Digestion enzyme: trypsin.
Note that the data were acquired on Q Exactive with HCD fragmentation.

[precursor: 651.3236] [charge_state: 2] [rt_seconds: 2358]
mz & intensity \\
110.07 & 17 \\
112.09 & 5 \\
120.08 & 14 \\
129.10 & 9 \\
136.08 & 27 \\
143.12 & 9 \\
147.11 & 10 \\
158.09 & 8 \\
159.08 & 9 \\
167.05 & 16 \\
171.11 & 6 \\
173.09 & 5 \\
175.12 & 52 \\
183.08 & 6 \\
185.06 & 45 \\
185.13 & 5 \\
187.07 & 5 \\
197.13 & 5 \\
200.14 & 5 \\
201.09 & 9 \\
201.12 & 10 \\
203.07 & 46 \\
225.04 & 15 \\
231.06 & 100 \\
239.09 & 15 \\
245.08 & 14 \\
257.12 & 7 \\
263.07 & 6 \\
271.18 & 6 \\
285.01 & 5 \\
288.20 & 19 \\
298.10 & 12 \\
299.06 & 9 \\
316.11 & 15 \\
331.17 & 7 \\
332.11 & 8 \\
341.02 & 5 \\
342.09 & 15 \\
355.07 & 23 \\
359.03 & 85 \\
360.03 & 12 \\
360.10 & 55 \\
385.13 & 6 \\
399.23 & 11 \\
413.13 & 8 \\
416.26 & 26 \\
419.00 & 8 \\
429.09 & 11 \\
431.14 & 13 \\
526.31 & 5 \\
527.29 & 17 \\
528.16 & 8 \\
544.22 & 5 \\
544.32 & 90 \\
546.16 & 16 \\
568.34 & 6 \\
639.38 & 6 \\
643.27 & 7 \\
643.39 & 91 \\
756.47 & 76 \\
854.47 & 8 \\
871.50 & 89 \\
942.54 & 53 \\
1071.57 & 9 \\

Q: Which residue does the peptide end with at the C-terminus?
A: The residue is arginine (R).

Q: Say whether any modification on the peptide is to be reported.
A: No modification to report.

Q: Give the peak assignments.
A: 175.12 y1 | 288.20 y2 | 416.26 y3 | 544.32 y4 | 643.39 y5 | 756.47 y6 | 871.50 y7 | 942.54 y8 | 1071.57 y9 | 231.06 b2 | 360.10 b3 | 431.14 b4 | 546.16 b5 | 158.09 y1-NH3 | 271.18 y2-NH3 | 399.23 y3-NH3 | 526.31 y4-H2O | 527.29 y4-NH3 | 854.47 y7-NH3 | 342.09 b3-H2O | 413.13 b4-H2O | 528.16 b5-H2O | 203.07 a2 | 332.11 a3 | 159.08 AD-CO internal | 173.09 EA-CO internal | 183.08 EA-H2O internal | 187.07 AD internal | 201.09 EA internal | 245.08 DE internal | 257.12 QQ internal | 298.10 DEA-H2O internal | 316.11 DEA internal | 112.09 R-NH3 immonium

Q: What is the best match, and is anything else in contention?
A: DDEADLVQQLR [high]

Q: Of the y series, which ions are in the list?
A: y1, y2, y3, y4, y5, y6, y7, y8 and y9.

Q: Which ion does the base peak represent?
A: The identity of the m/z 231.06 peak is b2: the first 2 residues (DD), charge 1+.

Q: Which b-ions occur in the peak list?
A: b2, b3, b4 and b5.